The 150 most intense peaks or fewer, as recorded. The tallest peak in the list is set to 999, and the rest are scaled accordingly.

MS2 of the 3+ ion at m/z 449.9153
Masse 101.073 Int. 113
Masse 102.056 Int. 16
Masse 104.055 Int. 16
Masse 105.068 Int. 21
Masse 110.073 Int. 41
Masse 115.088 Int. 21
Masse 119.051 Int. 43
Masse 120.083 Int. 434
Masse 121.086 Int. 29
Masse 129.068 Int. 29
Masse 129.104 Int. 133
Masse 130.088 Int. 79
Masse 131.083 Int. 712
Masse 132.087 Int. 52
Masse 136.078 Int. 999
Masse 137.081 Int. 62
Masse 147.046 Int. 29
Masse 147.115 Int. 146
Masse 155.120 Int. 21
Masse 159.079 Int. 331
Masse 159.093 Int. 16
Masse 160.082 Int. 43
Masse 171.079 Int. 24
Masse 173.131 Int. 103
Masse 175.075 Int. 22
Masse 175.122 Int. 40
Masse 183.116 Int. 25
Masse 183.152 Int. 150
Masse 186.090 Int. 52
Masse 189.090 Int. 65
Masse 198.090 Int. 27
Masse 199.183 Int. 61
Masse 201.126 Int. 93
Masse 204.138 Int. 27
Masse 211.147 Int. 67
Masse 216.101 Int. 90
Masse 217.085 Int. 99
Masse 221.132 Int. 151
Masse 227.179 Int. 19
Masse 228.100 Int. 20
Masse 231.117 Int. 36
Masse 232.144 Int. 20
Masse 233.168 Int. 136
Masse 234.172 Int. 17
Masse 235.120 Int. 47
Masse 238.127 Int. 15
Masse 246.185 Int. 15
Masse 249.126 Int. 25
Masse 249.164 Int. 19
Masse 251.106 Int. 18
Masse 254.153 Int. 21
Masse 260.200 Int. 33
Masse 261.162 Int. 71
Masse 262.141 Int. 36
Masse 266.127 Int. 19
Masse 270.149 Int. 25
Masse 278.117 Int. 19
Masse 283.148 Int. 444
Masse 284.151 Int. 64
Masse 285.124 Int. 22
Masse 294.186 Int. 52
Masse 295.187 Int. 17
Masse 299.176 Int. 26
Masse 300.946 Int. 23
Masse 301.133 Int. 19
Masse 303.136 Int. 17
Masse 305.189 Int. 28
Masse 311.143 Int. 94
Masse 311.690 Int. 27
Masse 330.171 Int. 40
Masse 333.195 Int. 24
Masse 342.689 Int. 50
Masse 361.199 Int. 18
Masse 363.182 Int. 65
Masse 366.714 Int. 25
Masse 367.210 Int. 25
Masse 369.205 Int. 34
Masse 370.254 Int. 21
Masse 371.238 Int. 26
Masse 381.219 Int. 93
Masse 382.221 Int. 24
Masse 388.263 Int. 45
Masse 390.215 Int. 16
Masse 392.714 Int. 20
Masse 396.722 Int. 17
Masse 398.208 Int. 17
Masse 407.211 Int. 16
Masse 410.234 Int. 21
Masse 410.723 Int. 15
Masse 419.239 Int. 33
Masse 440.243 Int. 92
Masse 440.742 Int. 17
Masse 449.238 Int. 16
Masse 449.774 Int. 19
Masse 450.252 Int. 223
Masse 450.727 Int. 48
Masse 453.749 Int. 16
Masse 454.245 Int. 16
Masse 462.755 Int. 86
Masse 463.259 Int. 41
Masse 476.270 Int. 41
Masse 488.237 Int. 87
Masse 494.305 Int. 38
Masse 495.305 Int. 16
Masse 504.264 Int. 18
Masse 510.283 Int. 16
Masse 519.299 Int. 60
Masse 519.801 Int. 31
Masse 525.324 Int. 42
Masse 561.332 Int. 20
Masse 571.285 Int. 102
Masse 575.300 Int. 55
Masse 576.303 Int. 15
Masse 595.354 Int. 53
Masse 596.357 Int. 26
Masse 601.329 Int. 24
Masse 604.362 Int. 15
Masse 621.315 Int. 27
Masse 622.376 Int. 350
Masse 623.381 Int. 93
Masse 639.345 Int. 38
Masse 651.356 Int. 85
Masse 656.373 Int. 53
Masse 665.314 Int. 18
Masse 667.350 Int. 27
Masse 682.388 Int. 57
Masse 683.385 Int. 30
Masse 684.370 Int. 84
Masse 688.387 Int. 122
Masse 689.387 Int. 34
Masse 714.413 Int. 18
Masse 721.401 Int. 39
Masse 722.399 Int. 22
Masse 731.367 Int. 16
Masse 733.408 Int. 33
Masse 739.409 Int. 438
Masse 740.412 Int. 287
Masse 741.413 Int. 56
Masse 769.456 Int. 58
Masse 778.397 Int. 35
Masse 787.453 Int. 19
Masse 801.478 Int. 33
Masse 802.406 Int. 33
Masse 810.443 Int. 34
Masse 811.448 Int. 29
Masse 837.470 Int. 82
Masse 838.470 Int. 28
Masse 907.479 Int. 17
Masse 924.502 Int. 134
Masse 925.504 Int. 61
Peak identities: imm Q = 101.073, imm H = 110.073, imm F = 120.083, imm F M+1 = 121.086, y(1)-18 = 129.104, y(1)-17 = 130.088, imm Y = 136.078, imm Y M+1 = 137.081, y(1) = 147.115, y(2) = 260.200, a(2) = 283.148, a(2) M+1 = 284.151, b(2) = 311.143, y(5)^2 = 311.690, int(QPH) = 363.182, y(6)-17^2 = 367.210, y(3)-17 = 371.238, y(3) = 388.263, y(7)-18^2 = 410.234, y(7)-17^2 = 410.723, y(7)^2 = 419.239, y(8)-18^2 = 453.749, y(8)-17^2 = 454.245, y(8)^2 = 462.755, y(8)^2 M+1 = 463.259, int(PHQI) = 476.270, y(9)^2 = 519.299, y(9)^2 M+1 = 519.801, y(4) = 525.324, y(5) = 622.376, y(5) M+1 = 623.381, y(6)-17 = 733.408, y(7) = 837.470, y(7) M+1 = 838.470, y(8)-17 = 907.479, y(8) = 924.502, y(8) M+1 = 925.504
Interpretation: YFLSSQPHQIK
Confidence: very high
Could also be: none in contention
PTMs: none; Molecular formula: C63H94N16O17; Calculated monoisotopic mass: 1346.6983 Da; Mass error: +19.1 ppm; Bonds covered: 8 of 10; Measured neutral mass: 1346.724 Da
Probable second peptide in the scan: SAGSTLSFK (2+), giving b(2) = 159.079, b(3) = 216.101, y(2) = 294.186, b(4) = 303.136, y(3) = 381.219, y(4) = 494.305, y(5) = 595.354, y(6) = 682.388, y(7) = 739.409, y(8) = 810.443

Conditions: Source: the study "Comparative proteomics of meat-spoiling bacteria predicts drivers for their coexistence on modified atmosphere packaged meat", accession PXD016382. Sample details: material: bacterial cells; medium: meat simulation medium; time: exponential growth phase. Protease for the digest: trypsin. Mass spectrometer Q Exactive HF-X, fragmentation HCD.